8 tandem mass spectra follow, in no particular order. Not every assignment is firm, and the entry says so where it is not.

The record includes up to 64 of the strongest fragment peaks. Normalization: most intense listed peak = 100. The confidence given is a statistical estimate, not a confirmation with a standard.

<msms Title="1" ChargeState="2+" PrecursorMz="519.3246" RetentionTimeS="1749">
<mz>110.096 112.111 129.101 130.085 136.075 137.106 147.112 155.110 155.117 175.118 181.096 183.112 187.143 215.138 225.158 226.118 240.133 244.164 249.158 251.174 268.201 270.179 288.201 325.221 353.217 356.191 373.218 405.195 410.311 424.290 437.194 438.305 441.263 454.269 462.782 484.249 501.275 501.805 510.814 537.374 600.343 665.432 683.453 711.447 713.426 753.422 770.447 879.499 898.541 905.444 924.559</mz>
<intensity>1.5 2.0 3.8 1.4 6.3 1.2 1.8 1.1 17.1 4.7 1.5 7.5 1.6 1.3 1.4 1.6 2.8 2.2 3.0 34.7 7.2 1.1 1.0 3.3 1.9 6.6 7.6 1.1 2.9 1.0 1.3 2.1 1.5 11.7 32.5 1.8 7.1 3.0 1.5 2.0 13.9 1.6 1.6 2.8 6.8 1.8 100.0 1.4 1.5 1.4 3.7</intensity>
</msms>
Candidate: (+26)-IKGLVQPTR
Confidence: 0.35
Precursor neutral mass: 1036.635 Da
Ions assigned: [(175.118, "y1"), (373.218, "y3"), (501.275, "y4"), (600.343, "y5"), (713.426, "y6"), (770.447, "y7"), (898.541, "y8"), (268.201, "b2"), (325.221, "b3"), (438.305, "b4"), (537.374, "b5"), (665.432, "b6"), (356.191, "y3-NH3"), (484.249, "y4-NH3"), (753.422, "y7-NH3"), (441.263, "y8-NH3 2+"), (251.174, "b2-NH3"), (112.111, "a1"), (410.311, "a4"), (510.814, "prec-NH3 2+"), (226.118, "int(QP)"), (270.179, "int(GLV)")]

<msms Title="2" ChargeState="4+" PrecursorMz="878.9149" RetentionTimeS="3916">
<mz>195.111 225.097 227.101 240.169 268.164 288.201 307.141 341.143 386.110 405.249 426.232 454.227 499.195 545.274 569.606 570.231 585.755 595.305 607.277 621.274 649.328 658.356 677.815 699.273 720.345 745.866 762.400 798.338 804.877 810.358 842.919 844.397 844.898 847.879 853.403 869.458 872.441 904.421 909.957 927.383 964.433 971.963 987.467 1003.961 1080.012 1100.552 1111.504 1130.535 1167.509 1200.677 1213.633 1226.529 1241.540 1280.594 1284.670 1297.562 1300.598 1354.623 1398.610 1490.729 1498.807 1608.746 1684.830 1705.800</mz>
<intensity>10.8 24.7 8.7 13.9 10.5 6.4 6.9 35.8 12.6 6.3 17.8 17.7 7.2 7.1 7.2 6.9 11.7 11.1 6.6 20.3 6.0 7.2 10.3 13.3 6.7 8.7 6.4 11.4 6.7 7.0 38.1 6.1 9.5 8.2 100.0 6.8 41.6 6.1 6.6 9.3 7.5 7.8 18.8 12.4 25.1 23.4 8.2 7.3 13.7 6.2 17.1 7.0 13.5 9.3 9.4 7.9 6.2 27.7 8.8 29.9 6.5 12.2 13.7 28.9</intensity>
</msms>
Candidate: none found
Precursor neutral mass: 3511.630 Da

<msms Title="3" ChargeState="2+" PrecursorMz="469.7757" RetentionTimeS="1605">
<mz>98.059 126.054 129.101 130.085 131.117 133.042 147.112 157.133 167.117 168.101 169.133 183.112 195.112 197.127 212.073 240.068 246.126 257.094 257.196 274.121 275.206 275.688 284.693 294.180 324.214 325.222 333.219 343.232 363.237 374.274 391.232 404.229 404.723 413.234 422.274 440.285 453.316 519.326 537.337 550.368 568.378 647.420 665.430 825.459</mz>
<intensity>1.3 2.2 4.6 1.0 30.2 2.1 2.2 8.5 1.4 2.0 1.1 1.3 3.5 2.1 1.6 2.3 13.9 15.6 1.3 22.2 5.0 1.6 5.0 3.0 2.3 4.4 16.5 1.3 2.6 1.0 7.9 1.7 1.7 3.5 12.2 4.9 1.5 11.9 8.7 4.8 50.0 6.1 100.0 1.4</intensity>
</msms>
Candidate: LC(cam)PPPVKK
Confidence: 0.99
Formula: C43H75N11O10S
Cleavages seen: 6 of 7
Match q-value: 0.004
Precursor neutral mass: 937.537 Da
Specificity: one end was not made by the enzyme
Ions assigned: [(147.112, "y1"), (275.206, "y2"), (374.274, "y3"), (568.378, "y5"), (284.693, "y5 2+"), (665.430, "y6"), (333.219, "y6 2+"), (825.459, "y7"), (413.234, "y7 2+"), (274.121, "b2"), (129.101, "y1-H2O"), (130.085, "y1-NH3"), (257.196, "y2-H2O"), (453.316, "y4-H2O"), (404.723, "y7-NH3 2+"), (246.126, "a2"), (167.117, "int(PP-CO)"), (169.133, "int(PV-CO)"), (195.112, "int(PP)"), (197.127, "int(PV)"), (294.180, "int(PPV)"), (325.222, "int(PVK)"), (391.232, "int(PPPV)"), (422.274, "int(PPVK)"), (519.326, "int(PPPVK)"), (133.042, "Imm-C(cam)")]

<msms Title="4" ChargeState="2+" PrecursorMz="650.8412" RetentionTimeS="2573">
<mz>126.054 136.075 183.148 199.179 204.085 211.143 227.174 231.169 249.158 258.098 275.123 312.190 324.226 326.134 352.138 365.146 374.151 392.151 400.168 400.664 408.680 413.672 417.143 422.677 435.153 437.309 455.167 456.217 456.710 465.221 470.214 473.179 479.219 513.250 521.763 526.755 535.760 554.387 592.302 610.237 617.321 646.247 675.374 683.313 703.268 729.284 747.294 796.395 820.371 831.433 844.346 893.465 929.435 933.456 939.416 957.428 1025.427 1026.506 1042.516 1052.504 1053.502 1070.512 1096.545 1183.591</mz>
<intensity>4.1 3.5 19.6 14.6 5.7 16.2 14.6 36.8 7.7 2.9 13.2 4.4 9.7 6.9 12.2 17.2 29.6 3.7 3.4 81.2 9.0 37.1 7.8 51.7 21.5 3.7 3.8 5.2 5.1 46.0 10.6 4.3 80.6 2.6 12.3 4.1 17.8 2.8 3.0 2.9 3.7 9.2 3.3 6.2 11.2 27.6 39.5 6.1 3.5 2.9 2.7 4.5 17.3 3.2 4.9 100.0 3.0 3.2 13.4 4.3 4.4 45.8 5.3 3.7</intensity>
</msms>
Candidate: HHC(cam)PNTPIILV
Confidence: 0.99
Formula: C58H93N17O15S
Cleavages seen: 8 of 10
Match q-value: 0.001
Protein match: Ras-related C3 botulinum toxin substrate 1 (Rac1, P63001)
Taxon: Mus musculus
Precursor neutral mass: 1299.668 Da
Specificity: one end was not made by the enzyme
Ions assigned: [(231.169, "y2"), (554.387, "y5"), (275.123, "b2"), (435.153, "b3"), (646.247, "b5"), (747.294, "b6"), (374.151, "b6 2+"), (844.346, "b7"), (422.677, "b7 2+"), (957.428, "b8"), (479.219, "b8 2+"), (1070.512, "b9"), (535.760, "b9 2+"), (1183.591, "b10"), (592.302, "b10 2+"), (417.143, "b3-H2O"), (729.284, "b6-H2O"), (365.146, "b6-H2O 2+"), (413.672, "b7-H2O 2+"), (939.416, "b8-H2O"), (470.214, "b8-H2O 2+"), (1052.504, "b9-H2O"), (526.755, "b9-H2O 2+"), (929.435, "a8"), (1042.516, "a9"), (183.148, "int(PI-CO)"), (199.179, "int(II-CO)"), (211.143, "int(PI)"), (227.174, "int(II)"), (312.190, "int(TPI)"), (324.226, "int(PII)"), (437.309, "int(PIIL)"), (473.179, "int(C(cam)PNT)"), (1053.502, "b9-H2O isotope")]

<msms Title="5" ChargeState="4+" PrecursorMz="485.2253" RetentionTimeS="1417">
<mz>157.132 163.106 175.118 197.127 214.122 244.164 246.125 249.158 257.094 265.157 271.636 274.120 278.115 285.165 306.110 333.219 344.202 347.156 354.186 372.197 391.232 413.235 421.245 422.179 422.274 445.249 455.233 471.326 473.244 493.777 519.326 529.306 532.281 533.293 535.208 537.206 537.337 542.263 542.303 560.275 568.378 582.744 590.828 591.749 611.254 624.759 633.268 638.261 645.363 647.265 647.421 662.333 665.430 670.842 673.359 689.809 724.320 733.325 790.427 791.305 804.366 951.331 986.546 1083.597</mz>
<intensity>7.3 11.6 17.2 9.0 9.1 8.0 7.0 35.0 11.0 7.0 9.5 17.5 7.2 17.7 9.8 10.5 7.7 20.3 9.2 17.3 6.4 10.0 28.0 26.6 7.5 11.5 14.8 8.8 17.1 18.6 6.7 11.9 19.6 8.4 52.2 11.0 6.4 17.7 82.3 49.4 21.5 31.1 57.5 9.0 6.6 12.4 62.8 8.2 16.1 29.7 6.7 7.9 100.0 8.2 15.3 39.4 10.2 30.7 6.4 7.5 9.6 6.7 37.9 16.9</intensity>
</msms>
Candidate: RQSTSLT(-h2o)LTC(cam)DRDC(cam)SR
Confidence: 0.85
Formula: C74H128N28O29S2
Cleavages seen: 11 of 15
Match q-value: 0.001
Protein match: Neutrophilic granule protein (Ngp, O08692)
Taxon: Mus musculus
Precursor neutral mass: 1936.872 Da
Ions assigned: [(175.118, "y1"), (422.179, "y3"), (537.206, "y4"), (347.156, "y5 2+"), (535.208, "y8 2+"), (591.749, "y9 2+"), (633.268, "y10 2+"), (689.809, "y11 2+"), (733.325, "y12 2+"), (285.165, "b2"), (372.197, "b3"), (473.244, "b4"), (560.275, "b5"), (673.359, "b6"), (791.305, "y6-NH3"), (951.331, "y7-NH3"), (582.744, "y9-H2O 2+"), (624.759, "y10-NH3 2+"), (724.320, "y12-H2O 2+"), (354.186, "b3-H2O"), (455.233, "b4-H2O"), (542.263, "b5-H2O"), (271.636, "b5-H2O 2+"), (344.202, "a3"), (445.249, "a4"), (532.281, "a5"), (645.363, "a6"), (197.127, "int(LT(-h2o))")]

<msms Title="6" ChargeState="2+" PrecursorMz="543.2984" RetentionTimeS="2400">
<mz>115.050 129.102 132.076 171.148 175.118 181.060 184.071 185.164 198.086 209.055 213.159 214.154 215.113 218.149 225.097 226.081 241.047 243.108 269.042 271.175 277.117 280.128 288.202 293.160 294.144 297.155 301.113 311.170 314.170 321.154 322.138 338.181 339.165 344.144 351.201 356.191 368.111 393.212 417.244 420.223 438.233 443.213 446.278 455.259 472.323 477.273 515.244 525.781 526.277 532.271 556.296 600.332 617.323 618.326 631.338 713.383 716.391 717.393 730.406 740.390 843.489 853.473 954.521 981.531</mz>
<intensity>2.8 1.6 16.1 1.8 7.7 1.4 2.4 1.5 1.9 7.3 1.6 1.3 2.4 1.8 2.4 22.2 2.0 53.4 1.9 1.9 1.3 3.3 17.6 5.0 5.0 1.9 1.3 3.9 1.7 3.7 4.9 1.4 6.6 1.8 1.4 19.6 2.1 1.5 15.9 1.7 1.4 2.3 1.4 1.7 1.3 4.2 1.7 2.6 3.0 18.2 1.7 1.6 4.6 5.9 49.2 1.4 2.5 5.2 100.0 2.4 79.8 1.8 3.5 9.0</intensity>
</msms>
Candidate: NQIVVDEIR
Confidence: 0.99
Formula: C46H80N14O16
Cleavages seen: 7 of 8
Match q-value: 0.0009
Protein match: Myeloperoxidase (Mpo, P11247)
Taxon: Mus musculus
Precursor neutral mass: 1084.582 Da
Specificity: one end was not made by the enzyme
Ions assigned: [(175.118, "y1"), (288.202, "y2"), (417.244, "y3"), (532.271, "y4"), (631.338, "y5"), (730.406, "y6"), (843.489, "y7"), (243.108, "b2"), (356.191, "b3"), (455.259, "b4"), (271.175, "y2-NH3"), (515.244, "y4-NH3"), (713.383, "y6-NH3"), (954.521, "y8-NH3"), (477.273, "y8-H2O 2+"), (225.097, "b2-H2O"), (226.081, "b2-NH3"), (338.181, "b3-H2O"), (339.165, "b3-NH3"), (438.233, "b4-NH3"), (215.113, "a2"), (185.164, "int(IV-CO)"), (213.159, "int(IV)"), (314.170, "int(VVD)"), (344.144, "int(VDE)"), (443.213, "int(VVDE)")]

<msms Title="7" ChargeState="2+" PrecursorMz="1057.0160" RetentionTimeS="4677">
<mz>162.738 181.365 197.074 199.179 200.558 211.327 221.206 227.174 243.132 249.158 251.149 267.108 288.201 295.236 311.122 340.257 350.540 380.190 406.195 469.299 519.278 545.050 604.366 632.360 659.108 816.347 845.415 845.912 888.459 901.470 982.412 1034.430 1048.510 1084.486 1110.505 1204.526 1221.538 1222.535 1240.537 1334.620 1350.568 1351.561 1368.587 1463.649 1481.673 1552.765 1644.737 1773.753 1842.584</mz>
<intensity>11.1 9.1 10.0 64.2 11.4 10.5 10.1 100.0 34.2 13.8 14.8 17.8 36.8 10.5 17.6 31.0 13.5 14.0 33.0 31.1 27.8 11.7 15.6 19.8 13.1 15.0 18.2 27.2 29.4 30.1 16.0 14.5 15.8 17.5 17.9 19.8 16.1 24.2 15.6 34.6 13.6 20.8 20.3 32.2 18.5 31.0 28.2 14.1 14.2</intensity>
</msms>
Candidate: LLLEYLEEKYEEHLYE
Confidence: 0.99
Formula: C99H145N19O32
Cleavages seen: 10 of 15
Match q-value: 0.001
Protein match: Glutathione S-transferase class-mu 26 kDa isozyme (P08515)
Taxon: Schistosoma japonicum
Precursor neutral mass: 2112.017 Da
Specificity: one end was not made by the enzyme
Ions assigned: [(311.122, "y2"), (982.412, "y7"), (1110.505, "y8"), (1368.587, "y10"), (1481.673, "y11"), (1644.737, "y12"), (227.174, "b2"), (340.257, "b3"), (469.299, "b4"), (632.360, "b5"), (1552.765, "b12"), (845.415, "b13 2+"), (406.195, "y3-H2O"), (1221.538, "y9-H2O"), (1350.568, "y10-H2O"), (1351.561, "y10-NH3"), (1463.649, "y11-H2O"), (199.179, "a2"), (604.366, "a5"), (1048.510, "prec-NH3 2+"), (243.132, "int(LE)"), (251.149, "int(HL)"), (267.108, "int(EH)"), (380.190, "int(EHL)"), (519.278, "int(LLEY)"), (845.912, "b13 2+ isotope"), (1222.535, "y9-H2O isotope")]

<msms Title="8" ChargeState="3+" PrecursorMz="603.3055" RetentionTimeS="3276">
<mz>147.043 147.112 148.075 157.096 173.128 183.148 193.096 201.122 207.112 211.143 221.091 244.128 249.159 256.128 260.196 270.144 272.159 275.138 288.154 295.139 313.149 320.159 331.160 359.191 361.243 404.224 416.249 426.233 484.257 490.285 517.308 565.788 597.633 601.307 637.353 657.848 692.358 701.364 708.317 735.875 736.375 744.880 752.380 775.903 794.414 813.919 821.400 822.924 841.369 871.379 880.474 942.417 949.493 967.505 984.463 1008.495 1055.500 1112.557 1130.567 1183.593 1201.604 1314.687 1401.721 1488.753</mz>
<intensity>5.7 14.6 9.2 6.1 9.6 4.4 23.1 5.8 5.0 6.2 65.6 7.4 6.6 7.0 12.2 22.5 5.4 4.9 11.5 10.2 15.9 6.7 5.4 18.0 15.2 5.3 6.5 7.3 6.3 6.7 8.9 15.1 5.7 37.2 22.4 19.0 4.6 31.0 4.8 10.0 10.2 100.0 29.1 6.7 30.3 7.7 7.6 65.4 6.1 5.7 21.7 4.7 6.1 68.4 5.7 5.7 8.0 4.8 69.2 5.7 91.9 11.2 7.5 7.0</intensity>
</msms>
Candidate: YGVSSIAYSKDFETLK
Confidence: 0.75
Precursor neutral mass: 1806.895 Da
Ions assigned: [(147.112, "y1"), (260.196, "y2"), (361.243, "y3"), (490.285, "y4"), (637.353, "y5"), (752.380, "y6"), (880.474, "y7"), (967.505, "y8"), (484.257, "y8 2+"), (1130.567, "y9"), (565.788, "y9 2+"), (1201.604, "y10"), (601.307, "y10 2+"), (1314.687, "y11"), (657.848, "y11 2+"), (1401.721, "y12"), (701.364, "y12 2+"), (1488.753, "y13"), (744.880, "y13 2+"), (794.414, "y14 2+"), (822.924, "y15 2+"), (221.091, "b2"), (320.159, "b3"), (949.493, "y8-H2O"), (1112.557, "y9-H2O"), (1183.593, "y10-H2O"), (692.358, "y12-H2O 2+"), (735.875, "y13-H2O 2+"), (813.919, "y15-H2O 2+"), (193.096, "a2"), (597.633, "prec-NH3 3+"), (157.096, "int(GV)"), (173.128, "int(SI-CO)"), (201.122, "int(SI)"), (244.128, "int(KD)"), (270.144, "int(SSI-H2O)"), (272.159, "int(SIA)"), (288.154, "int(SSI)"), (313.149, "int(SKD-H2O)"), (331.160, "int(SKD)"), (359.191, "int(SSIA)"), (736.375, "y13-H2O 2+ isotope")]

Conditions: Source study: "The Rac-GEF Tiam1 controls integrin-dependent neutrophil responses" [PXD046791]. The sample was taken from Mus musculus. The study asks how the Rac-GEF Tiam1 controls neutrophil adhesion, migration and effector responses. Proteins binding nucleotide-free GST-Rac1-G15A were pulled down from fMLP-stimulated wild type and Tiam1 knockout mouse neutrophils and identified by mass spectrometry. Experimental condition: material: neutrophils; treatment: fMLP; bait GST-Rac1-G15A; extract: GST-Rac1-G15A pull-down, high-pH reversed-phase fractions. Digested with trypsin. Mass spectrometer Orbitrap Fusion Lumos, fragmentation HCD.